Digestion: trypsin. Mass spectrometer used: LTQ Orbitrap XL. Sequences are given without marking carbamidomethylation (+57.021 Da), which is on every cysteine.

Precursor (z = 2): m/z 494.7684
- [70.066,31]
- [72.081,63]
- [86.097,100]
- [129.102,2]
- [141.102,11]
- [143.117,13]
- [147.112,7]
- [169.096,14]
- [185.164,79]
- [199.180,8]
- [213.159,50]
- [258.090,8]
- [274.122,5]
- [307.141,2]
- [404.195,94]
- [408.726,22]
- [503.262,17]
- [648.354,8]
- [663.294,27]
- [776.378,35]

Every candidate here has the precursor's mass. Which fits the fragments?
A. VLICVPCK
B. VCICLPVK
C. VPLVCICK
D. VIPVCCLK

Option A, VLICVPCK.

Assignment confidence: confident
Fragment assignments:
70.066  imm. P
72.081  imm. V
86.097  imm. L/I
129.102  y1-H2O
147.112  y1
185.164  a2
213.159  b2
258.090  int. PC
274.122  int. IC
307.141  y2
404.195  y3
503.262  y4
663.294  y5
776.378  y6